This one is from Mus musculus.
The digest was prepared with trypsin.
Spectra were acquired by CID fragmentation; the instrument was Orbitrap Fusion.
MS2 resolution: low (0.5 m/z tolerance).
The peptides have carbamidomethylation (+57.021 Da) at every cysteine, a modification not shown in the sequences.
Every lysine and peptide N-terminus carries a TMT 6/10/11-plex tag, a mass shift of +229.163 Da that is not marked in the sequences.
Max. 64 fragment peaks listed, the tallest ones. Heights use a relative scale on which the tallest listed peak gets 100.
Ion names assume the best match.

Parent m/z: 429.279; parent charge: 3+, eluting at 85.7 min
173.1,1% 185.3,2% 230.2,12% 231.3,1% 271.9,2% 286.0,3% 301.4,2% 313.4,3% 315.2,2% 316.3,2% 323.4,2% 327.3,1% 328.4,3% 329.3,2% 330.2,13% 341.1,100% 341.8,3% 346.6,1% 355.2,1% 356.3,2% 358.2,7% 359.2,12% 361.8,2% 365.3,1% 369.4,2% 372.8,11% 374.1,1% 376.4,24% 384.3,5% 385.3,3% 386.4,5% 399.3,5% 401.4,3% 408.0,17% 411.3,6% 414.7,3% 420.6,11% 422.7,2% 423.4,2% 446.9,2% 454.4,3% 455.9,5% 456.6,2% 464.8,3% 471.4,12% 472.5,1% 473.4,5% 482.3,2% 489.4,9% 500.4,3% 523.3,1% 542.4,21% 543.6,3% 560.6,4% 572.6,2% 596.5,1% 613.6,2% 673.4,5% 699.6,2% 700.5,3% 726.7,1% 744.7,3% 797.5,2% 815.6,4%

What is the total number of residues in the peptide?
Peptide length = 8 residues.

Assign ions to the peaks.
a2 at 330.2 | y1-NH3 at 359.2 | y1 at 376.4 | y6^2+ at 464.8 | b3 or y2-H2O at 471.4 | y2 at 489.4 | y7^2+ at 500.4 | b4 at 572.6 | b5 at 700.5 | b6 at 797.5 | y5 at 815.6

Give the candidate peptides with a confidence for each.
1. GAITQPLK (0.99)

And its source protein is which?
Zinc finger protein 532 (Znf532, Q6NXK2), residues 892 to 899; the same sequence is also encoded elsewhere (other genes: 1).

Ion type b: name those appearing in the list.
b4, b5 and b6.

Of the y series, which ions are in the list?
y1, y2, y5, y6 and y7.